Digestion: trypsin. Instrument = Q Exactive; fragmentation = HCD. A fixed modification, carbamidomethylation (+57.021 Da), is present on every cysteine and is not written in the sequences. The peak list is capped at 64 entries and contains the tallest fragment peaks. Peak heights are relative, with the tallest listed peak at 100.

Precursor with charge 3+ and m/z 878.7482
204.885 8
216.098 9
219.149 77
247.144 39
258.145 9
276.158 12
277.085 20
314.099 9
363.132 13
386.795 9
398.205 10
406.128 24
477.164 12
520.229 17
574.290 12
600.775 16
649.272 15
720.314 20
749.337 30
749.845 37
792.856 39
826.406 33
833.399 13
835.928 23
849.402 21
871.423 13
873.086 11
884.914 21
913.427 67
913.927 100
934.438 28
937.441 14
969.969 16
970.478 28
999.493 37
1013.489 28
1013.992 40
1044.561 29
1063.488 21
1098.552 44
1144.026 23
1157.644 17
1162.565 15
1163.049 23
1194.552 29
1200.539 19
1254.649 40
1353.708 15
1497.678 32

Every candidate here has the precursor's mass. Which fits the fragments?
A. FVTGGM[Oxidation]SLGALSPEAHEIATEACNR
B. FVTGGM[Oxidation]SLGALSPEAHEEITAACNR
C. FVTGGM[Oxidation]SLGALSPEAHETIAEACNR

Which one? C, FVTGGM[Oxidation]SLGALSPEAHETIAEACNR. b and y ions that find a matching peak: 18 for A, 17 for B and 20 for C.

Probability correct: 99%
Marked peaks: [(913.927, "y17(2+)+i"), (219.149, "a2"), (913.427, "y17(2+)"), (1013.992, "y19(2+)+i"), (792.856, "y14(2+)"), (247.144, "b2"), (749.845, "y13(2+)+i"), (1497.678, "y13"), (749.337, "y13(2+)"), (1194.552, "y23(2+)"), (934.438, "y8"), (1013.489, "y19(2+)"), (970.478, "y18(2+)+i"), (1144.026, "y22(2+)"), (884.914, "y16(2+)"), (849.402, "y15(2+)"), (1063.488, "y9"), (720.314, "y6"), (1200.539, "y10"), (520.229, "y4"), (600.775, "y10(2+)"), (969.969, "y18(2+)"), (649.272, "y5"), (937.441, "b10"), (363.132, "internal TGGM[Oxidation]"), (833.399, "y7"), (873.086, "parent-NH3(3+)"), (216.098, "internal TGG"), (258.145, "internal VTG")]